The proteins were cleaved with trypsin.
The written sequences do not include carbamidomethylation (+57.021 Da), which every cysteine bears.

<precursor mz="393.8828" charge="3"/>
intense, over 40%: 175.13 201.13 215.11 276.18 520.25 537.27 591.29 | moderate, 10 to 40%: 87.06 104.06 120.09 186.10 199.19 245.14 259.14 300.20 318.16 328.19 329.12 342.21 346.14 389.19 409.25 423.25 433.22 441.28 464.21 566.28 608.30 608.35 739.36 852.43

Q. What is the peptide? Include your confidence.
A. VDIIMANFTR [0.99]

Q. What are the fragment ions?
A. 175.13 = y1 | 276.18 = y2 | 423.25 = y3 | 537.27 = y4 | 608.30 = y5 | 739.36 = y6 | 852.43 = y7 | 215.11 = b2 | 328.19 = b3 | 441.28 = b4 | 259.14 = y2-NH3 | 520.25 = y4-NH3 | 591.29 = y5-NH3 | 300.20 = a3 | 245.14 = internal IM | 342.21 = internal DII | 464.21 = internal MANF

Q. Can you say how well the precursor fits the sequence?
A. Theoretical m/z 393.8779; mass error +12.5 ppm.

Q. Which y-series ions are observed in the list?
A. y1, y2, y3, y4, y5, y6 and y7.

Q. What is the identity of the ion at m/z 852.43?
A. That's y7 at m/z 852.43, in other words the last 7 residues (IMANFTR), charge 1+.

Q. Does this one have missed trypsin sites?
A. The peptide contains none.